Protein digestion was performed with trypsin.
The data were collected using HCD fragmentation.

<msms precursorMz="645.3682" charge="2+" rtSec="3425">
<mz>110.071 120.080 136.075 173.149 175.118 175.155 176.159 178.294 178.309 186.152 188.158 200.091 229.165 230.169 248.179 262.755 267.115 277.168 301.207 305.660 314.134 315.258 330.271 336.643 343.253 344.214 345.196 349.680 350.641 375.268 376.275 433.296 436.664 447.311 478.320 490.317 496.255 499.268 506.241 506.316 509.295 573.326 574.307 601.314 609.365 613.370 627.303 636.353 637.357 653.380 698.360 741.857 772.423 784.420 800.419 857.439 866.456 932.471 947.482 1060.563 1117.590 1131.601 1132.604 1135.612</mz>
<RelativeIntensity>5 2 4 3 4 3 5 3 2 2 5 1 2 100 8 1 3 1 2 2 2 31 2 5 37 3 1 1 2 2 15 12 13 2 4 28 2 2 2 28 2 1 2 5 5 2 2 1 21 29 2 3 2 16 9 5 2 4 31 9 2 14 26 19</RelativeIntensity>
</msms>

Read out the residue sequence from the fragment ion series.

Precursor record: m/z 645.3682 | charge 2+ | neutral mass 1288.722 Da.

y-ion ladder, read starting at the C-terminus, from H2O plus a proton (19.018):
y1 376.275: +357.257 = K(+229.16)
y2 433.296: +57.021 = G
y3 490.317: +57.021 = G
y4 653.380: +163.063 = Y
y5 784.420: +131.040 = M
y6 947.482: +163.062 = Y
Mass difference, last y ion to MH+: 342.25 = L/I with the terminal +229.16

Reading the b ions from the N-terminus, with a proton (1.007) as the start:
b1 343.253: +342.246 = L/I with the terminal +229.16
b2 506.316: +163.063 = Y
b3 637.357: +131.041 = M
b4 800.419: +163.062 = Y
b5 857.439: +57.020 = G
Difference between MH+ less water and the last b ion: 414.28 = possibly G + K(+229.16)

The match is (tmt)-IYMYGGK(tmt) (calculated mass 1288.726 Da). Caveat: nothing in these steps tells L from I.

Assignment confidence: 0.99
Peak annotations:
  136.08 imm(Y)
  230.17 tag ion
  315.26 a1
  343.25 b1
  376.28 y1
  433.30 y2
  478.32 a2
  490.32 y3
  506.32 b2
  609.37 a3
  637.36 b3
  653.38 y4
  772.42 a4
  784.42 y5
  800.42 b4
  857.44 b5
  947.48 y6